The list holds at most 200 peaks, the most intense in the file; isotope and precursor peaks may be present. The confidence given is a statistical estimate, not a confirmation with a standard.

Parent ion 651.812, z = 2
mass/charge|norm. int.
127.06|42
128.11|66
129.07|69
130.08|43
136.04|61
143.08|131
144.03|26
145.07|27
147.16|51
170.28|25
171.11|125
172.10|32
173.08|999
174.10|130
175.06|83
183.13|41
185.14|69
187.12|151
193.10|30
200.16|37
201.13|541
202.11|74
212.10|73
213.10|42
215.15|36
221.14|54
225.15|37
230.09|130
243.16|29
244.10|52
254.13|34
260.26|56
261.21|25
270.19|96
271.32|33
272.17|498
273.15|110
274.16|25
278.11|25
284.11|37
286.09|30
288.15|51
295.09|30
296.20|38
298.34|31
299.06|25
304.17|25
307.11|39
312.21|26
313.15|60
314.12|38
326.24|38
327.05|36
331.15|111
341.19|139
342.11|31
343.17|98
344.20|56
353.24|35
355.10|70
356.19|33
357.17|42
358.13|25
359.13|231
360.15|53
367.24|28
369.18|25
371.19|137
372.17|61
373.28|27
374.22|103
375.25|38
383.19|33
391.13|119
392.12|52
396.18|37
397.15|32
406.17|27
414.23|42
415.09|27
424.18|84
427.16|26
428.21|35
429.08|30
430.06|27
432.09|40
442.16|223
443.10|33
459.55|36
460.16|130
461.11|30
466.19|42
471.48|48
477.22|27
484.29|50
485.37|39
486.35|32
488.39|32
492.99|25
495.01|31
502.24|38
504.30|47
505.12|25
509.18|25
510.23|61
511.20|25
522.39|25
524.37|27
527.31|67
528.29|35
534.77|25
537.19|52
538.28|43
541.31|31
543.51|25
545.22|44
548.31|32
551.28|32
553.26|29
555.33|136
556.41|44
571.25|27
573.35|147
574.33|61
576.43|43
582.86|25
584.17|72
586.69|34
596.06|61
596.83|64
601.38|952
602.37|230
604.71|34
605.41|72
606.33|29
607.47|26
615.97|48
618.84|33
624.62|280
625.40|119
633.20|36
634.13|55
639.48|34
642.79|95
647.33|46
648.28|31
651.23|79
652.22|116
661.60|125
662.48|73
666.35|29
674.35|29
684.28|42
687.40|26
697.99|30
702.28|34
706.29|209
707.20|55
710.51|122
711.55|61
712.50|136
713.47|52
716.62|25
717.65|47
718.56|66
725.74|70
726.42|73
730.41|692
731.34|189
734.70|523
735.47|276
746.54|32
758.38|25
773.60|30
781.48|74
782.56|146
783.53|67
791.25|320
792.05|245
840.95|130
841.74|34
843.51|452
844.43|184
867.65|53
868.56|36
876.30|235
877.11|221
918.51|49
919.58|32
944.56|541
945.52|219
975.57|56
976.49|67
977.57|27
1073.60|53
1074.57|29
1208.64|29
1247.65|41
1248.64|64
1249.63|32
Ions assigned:
m/z 145.07: a(2)
m/z 173.08: b(2)
m/z 212.10: b(3)-H2O
m/z 230.09: b(3)
m/z 304.17: y(2)
m/z 331.15: a(4)
m/z 341.19: b(4)-H2O
m/z 359.13: b(4)
m/z 360.15: b(4) isotope
m/z 374.22: y(3)-NH3
m/z 391.13: y(3)
m/z 442.16: b(5)-H2O
m/z 443.10: b(5)-H2O isotope
m/z 460.16: b(5)
m/z 461.11: b(5) isotope
m/z 504.30: y(4)
m/z 555.33: b(6)-H2O
m/z 556.41: b(6)-H2O isotope
m/z 573.35: b(6)
m/z 574.33: b(6) isotope
m/z 601.38: y(5)
m/z 602.37: y(5) isotope
m/z 642.79: prec-H2O++
m/z 684.28: b(7)-H2O
m/z 702.28: b(7)
m/z 712.50: y(6)-H2O
m/z 730.41: y(6)
m/z 731.34: y(6) isotope
m/z 843.51: y(7)
m/z 844.43: y(7) isotope
m/z 944.56: y(8)
m/z 945.52: y(8) isotope
m/z 1073.60: y(9)
m/z 1074.57: y(9) isotope
Top candidate: DGGETIEPLSER (firm, 99%)
Mods: none
Explained intensity: 38%
Protein match: DNA-directed RNA polymerase subunit beta' (rpoC, B8I5N3)
Protein positions: 807-818
Species: Ruminiclostridium cellulolyticum
Precursor neutral mass: 1301.609 Da
Order taken from the database: D1-G2, E11-R12

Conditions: Sample details: organism: Ruminiclostridium cellulolyticum + Desulfovibrio vulgaris + Methanospirillum hungatei + Methanosaeta concilii; strain: H10 + Hildenborough + JF-1 + GP6; material: cells (quad-culture cell pellet); medium: modified VM medium with 10 g/L cellulose. The digest was prepared with trypsin. Acquisition: HCD on LTQ Orbitrap Elite. Expect fragment mass errors of up to 0.5 m/z.